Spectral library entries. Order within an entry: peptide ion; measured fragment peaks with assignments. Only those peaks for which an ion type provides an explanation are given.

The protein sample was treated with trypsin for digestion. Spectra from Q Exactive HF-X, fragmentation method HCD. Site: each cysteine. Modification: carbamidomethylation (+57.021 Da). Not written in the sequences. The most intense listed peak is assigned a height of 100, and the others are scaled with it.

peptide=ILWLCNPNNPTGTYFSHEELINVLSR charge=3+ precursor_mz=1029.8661
159.094	100	W immonium
175.121	7	y1
199.183	25	a2
212.106	8	NP internal
227.179	28	b2
262.155	8	y2
272.179	22	LW-CO internal
274.126	8	LC internal
275.085	12	CN internal
300.175	27	LW internal
326.150	12	NPN internal
375.241	11	y3
388.170	7	LCN internal
413.260	67	b3
460.208	13	WLC internal
498.350	6	a4
526.348	14	b4
573.295	6	LWLC internal
588.355	16	y5
686.380	6	b5
701.439	7	y6
800.424	7	b6
814.529	7	y7
882.958	6	y15 2+
943.575	6	y8
982.015	38	y17 2+
982.514	56	y17 2+ iso1
1039.036	11	y18 2+
1039.536	16	y18 2+ iso1
1072.616	10	y9
1136.079	16	y20-NH3 2+
1144.593	71	y20 2+
1201.618	17	y21 2+
1209.673	6	y10
1273.117	10	y22-NH3 2+
1281.631	19	y22 2+
1282.135	40	y22 2+ iso1
1296.707	10	y11
1338.165	7	y23 2+
1338.678	19	y23 2+ iso1
1443.781	7	y12
Estimated confidence: 99%